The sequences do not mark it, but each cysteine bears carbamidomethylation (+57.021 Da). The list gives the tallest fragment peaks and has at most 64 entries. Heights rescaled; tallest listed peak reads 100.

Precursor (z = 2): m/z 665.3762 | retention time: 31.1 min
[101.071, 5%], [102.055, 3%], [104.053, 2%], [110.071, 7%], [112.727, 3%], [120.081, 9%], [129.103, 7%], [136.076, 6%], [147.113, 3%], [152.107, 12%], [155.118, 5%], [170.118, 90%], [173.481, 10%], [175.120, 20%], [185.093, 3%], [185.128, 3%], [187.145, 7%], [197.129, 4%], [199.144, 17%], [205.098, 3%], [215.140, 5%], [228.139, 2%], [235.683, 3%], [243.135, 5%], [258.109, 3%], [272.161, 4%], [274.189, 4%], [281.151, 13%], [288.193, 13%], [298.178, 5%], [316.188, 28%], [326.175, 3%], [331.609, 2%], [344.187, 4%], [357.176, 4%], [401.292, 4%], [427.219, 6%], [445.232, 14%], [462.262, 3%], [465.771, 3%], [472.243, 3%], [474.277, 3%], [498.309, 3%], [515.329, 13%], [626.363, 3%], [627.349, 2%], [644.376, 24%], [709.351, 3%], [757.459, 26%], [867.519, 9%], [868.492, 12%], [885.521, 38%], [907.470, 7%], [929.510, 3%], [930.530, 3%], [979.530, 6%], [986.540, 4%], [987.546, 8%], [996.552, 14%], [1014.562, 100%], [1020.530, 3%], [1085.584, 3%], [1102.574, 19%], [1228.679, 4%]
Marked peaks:
175.120,y1 +R
401.292,y3 +LL
515.329,y4 +N
644.376,y5 +E
757.459,y6 +I
885.521,y7 +Q
1014.562,y8 +E
1228.679,y9 +K(hib)
316.188,b2 +TK(hib)
445.232,b3 +E
498.309,y4-NH3
626.363,y5-H2O
627.349,y5-NH3
867.519,y7-H2O
868.492,y7-NH3
996.552,y8-H2O
298.178,b2-H2O
427.219,b3-H2O
288.193,a2
215.140,int(IE-CO)
243.135,int(IE)
258.109,int(EQ)
357.176,int(IEN)
472.243,int(K(hib)EQ)
101.071,imm Q
102.055,imm E
Peptide: TK(hib)EQIENLLR
Confidence in the match: strong, 90%
Modifications: hydroxyisobutyrylation on K2 | Elemental formula: C57H100N16O20 | Monoisotopic mass: 1328.7300 Da | Error: +5.9 ppm | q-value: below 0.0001 | Protein match: Glucose 1,6-bisphosphate synthase (Pgm2l1, Q8CAA7) | Protein positions: 41-50 | Residues the ladder does not order: none

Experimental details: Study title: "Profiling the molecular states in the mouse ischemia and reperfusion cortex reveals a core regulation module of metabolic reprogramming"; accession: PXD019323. Source species: Mus musculus. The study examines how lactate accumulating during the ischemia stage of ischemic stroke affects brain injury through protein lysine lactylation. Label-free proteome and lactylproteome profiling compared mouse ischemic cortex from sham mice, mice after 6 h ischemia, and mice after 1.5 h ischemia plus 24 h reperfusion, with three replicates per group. The enzyme used for digestion was trypsin. The measurements used Q Exactive Plus as the mass spectrometer and HCD for fragmentation.